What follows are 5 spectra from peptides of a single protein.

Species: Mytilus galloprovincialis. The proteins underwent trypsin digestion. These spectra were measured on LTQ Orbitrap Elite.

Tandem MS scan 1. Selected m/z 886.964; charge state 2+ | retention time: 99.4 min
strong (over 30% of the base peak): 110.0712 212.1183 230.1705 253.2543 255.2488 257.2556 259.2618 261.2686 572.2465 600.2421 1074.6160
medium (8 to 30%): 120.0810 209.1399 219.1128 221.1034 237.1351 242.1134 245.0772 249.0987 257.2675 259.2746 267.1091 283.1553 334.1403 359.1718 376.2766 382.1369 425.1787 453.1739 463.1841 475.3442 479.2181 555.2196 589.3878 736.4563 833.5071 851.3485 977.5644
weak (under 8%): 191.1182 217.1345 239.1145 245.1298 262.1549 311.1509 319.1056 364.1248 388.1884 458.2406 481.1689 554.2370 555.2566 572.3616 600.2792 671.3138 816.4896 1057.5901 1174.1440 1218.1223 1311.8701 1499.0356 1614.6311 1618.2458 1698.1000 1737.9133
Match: FADEHVPGSPFNVK(+229.16), very strong, 99%
Matched peaks:
H immonium	110.0712
F immonium	120.0810
a2	191.1182
b2	219.1128
intact tag	230.1705
PGS internal	242.1134
b3	334.1403
PFN internal	359.1718
DEH-H2O internal	364.1248
y1	376.2766
DEH internal	382.1369
ADEH internal	453.1739
PFNV internal	458.2406
b4	463.1841
y2	475.3442
a5	572.2465
y3-NH3	572.3616
y3	589.3878
b5	600.2421
PGSPFN internal	600.2792
y4	736.4563
y5-NH3	816.4896
y5	833.5071
y7	977.5644
y8-NH3	1057.5901
y8	1074.6160

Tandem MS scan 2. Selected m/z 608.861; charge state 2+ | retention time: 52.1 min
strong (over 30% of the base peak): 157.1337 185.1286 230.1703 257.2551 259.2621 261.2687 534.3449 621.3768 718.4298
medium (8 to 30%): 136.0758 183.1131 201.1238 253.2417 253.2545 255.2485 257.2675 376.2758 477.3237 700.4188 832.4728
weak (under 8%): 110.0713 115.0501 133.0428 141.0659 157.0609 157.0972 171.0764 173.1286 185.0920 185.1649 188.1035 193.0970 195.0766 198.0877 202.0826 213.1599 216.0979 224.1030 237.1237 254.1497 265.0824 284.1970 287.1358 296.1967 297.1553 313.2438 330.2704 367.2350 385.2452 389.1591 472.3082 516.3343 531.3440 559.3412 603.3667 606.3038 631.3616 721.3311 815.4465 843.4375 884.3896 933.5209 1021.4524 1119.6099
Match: AIVTNPSGTK(+229.16), very strong, 99%
Matched peaks:
PS-CO internal	157.0972
a2	157.1337
VT-CO internal	173.1286
VT-H2O internal	183.1131
PS internal	185.0920
b2	185.1286
IV-CO internal	185.1649
TN-CO internal	188.1035
TN-H2O internal	198.0877
VT internal	201.1238
IV internal	213.1599
TN internal	216.0979
intact tag	230.1703
b3	284.1970
b4-H2O	367.2350
y1	376.2758
b4	385.2452
y2	477.3237
y3-H2O	516.3343
y3	534.3449
y4-H2O	603.3667
y4	621.3768
y5-H2O	700.4188
y5	718.4298
y6-NH3	815.4465
y6	832.4728
y7	933.5209

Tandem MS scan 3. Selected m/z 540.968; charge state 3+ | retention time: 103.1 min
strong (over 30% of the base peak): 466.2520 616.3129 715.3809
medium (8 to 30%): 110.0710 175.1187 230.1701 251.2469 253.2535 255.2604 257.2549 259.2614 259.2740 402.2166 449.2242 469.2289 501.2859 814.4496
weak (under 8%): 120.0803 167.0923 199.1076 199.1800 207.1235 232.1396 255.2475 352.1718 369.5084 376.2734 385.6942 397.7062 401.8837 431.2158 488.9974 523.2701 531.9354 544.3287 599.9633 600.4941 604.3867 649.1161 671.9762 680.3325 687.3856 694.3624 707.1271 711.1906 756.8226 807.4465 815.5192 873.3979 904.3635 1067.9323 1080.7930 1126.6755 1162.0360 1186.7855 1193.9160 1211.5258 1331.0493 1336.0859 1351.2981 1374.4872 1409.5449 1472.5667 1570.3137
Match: (+229.16)-GN(+0.98)VDVVILDPHGR, strong, 95%
Matched peaks:
H immonium	110.0710
y1	175.1187
intact tag	230.1701
y2	232.1396
y3-NH3	352.1718
b2	402.2166
y4-NH3	449.2242
y4	466.2520
b3	501.2859
b4	616.3129
a5	687.3856
y6	694.3624
b5	715.3809
y7	807.4465
b6	814.4496

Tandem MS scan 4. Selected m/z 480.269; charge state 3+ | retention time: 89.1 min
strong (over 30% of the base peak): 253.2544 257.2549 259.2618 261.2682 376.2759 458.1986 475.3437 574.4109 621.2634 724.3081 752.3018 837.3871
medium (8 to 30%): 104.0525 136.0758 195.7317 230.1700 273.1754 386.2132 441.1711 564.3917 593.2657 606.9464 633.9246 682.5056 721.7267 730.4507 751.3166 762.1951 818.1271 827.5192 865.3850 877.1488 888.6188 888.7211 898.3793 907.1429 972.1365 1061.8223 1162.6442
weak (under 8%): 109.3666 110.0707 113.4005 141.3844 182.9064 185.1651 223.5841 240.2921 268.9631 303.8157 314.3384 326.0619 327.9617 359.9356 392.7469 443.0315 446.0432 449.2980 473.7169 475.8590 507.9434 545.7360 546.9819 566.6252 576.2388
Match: ERGDYMLVVK(+229.16), very strong, 98%
Matched peaks:
M immonium	104.0525
Y immonium	136.0758
intact tag	230.1700
y1	376.2759
b4-NH3	441.1711
b4	458.1986
y2	475.3437
y3	574.4109
a5	593.2657
b5	621.2634
a6	724.3081
b6	752.3018
a7	837.3871
b7	865.3850

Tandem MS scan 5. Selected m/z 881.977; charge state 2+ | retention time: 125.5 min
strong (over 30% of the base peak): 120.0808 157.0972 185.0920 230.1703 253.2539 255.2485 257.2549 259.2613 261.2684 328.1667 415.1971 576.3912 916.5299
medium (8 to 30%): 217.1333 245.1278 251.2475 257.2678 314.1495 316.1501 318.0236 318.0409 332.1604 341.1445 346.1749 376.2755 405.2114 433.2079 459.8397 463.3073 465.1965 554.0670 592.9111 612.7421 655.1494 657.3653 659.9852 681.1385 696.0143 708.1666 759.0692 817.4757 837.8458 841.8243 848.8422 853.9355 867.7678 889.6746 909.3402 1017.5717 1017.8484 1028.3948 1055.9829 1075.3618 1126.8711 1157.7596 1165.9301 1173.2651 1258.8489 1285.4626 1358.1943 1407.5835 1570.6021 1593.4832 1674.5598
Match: SPFTVDVTPGADLSK(+229.16), very strong, 99%
Matched peaks:
F immonium	120.0808
a2	157.0972
b2	185.0920
intact tag	230.1703
b3-H2O	314.1495
TVD internal	316.1501
PFT-H2O internal	328.1667
b3	332.1604
PGAD internal	341.1445
PFT internal	346.1749
y1	376.2755
a4	405.2114
b4-H2O	415.1971
b4	433.2079
y2	463.3073
y3	576.3912
y11-NH3²⁺	657.3653
y7	916.5299
y8	1017.5717

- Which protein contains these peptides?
  Calponin-homology (CH) domain-containing protein (MGAL_10B092334B, A0A8B6CEG0).